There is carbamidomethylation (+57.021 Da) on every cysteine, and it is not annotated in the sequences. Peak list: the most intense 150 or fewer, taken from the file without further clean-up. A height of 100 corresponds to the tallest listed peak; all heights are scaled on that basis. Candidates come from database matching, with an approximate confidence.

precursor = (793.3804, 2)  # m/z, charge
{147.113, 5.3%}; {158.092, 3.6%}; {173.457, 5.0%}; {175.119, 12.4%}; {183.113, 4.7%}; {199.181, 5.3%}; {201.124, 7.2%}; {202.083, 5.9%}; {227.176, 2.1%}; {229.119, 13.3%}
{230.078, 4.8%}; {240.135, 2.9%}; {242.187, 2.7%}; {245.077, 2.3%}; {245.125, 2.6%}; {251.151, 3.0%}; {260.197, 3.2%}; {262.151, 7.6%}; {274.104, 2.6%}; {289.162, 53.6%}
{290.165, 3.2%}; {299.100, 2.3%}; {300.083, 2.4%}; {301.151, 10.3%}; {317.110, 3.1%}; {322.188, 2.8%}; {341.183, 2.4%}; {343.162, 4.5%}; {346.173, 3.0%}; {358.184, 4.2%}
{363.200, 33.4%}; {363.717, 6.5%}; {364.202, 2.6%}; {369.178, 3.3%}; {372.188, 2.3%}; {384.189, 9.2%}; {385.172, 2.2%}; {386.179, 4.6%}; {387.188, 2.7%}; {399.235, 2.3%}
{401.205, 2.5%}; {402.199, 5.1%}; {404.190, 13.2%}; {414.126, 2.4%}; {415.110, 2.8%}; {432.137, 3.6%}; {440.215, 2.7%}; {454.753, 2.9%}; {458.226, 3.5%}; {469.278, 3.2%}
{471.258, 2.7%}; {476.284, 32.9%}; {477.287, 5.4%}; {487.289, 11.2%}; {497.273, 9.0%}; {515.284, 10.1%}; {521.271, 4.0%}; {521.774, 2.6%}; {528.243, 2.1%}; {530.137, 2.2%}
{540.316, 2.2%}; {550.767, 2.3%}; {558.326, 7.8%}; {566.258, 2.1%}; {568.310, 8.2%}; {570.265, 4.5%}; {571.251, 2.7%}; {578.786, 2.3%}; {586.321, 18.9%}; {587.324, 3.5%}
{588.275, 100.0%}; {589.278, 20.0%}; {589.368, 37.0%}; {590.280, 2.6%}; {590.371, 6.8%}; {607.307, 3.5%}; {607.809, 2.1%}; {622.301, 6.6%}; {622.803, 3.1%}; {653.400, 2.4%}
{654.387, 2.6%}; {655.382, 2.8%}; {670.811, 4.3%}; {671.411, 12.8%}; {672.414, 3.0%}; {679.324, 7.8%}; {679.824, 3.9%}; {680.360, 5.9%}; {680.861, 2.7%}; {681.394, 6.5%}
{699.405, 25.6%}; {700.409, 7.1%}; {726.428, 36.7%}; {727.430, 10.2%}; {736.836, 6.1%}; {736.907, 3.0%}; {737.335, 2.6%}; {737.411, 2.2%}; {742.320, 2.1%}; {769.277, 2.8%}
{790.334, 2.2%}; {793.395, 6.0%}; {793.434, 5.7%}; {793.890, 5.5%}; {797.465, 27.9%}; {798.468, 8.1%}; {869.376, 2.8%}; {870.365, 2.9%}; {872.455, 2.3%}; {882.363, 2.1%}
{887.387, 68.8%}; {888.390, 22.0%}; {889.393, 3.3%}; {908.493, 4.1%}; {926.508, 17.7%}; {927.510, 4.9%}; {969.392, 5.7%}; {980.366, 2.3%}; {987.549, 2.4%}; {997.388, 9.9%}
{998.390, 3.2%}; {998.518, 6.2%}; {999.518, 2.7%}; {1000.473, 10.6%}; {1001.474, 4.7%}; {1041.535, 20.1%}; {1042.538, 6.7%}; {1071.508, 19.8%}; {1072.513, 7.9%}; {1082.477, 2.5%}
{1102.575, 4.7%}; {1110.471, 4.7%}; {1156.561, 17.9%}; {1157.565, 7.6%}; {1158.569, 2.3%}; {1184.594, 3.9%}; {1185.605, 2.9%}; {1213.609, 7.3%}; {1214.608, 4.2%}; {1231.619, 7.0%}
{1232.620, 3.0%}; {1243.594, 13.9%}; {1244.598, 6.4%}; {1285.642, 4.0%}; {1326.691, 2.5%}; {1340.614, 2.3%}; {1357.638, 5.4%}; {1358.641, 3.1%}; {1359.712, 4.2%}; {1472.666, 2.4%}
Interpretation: LDNSDDEAHLITSR, probability 99%
Modifications: none | Formula: C64H104N20O27 | Theoretical neutral mass: 1584.7380 Da | Mass error: +5.2 ppm | Cleavages seen: 13 of 13 | Organism: Fusobacterium nucleatum
Identified fragments:
589.37	y5
726.43	y6
363.20	y3
476.28	y4
797.47	y7
1041.54	y9
1156.56	y10
926.51	y8
1243.59	y11
229.12	b2
175.12	y1
727.43	y6 iso1
997.39	b9
798.47	y7 iso1
679.32	y12++
1157.57	y10 iso1
262.15	y2
201.12	a2
590.37	y5 iso1
1042.54	y9 iso1
622.30	y11++
1244.60	y11 iso1
736.84	y13++
969.39	a9
1357.64	y12
477.29	y4 iso1
927.51	y8 iso1
1110.47	b10
343.16	b3
670.81	y12-NH3++
908.49	y8-H2O
521.27	y9++
679.82	y12++ iso1
432.14	int. DNSD
158.09	y1-NH3
998.39	b9 iso1
1358.64	y12 iso1
622.80	y11++ iso1
317.11	int. DNS
346.17	y3-NH3
454.75	y8-H2O++
322.19	int. AHL
364.20	y3 iso1
245.13	y2-NH3
521.77	y9++ iso1
737.34	y13++ iso1
1082.48	a10
1472.67	y13
399.24	y7++
1158.57	y10 iso2
299.10	int. DNS-H2O
980.37	b9-NH3
1340.61	y12-NH3
578.79	y10++

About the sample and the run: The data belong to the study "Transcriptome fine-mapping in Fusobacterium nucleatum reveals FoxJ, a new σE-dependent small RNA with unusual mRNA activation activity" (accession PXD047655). The sample material stems from Fusobacterium nucleatum subsp. nucleatum ATCC 23726. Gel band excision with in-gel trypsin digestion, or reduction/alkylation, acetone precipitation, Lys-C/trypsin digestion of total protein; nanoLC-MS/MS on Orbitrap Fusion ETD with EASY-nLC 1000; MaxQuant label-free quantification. Conditions of this sample: strain: ATCC 23726; material: cells; genome: NZ_CP028109.1. Enzyme used for proteolysis: trypsin. Note that the data were acquired on Orbitrap Fusion with HCD fragmentation.